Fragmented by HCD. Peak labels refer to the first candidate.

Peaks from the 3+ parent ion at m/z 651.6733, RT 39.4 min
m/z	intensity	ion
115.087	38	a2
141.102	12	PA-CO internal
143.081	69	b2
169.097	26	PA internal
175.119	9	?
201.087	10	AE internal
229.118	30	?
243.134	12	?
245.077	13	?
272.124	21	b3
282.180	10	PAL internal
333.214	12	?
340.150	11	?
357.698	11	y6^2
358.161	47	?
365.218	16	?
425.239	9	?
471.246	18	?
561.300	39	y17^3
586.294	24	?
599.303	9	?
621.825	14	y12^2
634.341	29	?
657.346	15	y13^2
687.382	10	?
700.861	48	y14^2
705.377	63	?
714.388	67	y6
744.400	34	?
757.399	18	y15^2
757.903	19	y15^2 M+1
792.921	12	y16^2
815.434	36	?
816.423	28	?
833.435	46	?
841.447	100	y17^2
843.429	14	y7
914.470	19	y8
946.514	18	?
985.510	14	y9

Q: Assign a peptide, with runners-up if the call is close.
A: AAEPALSAGSLAAEPAENRK
Est. probability: 0.99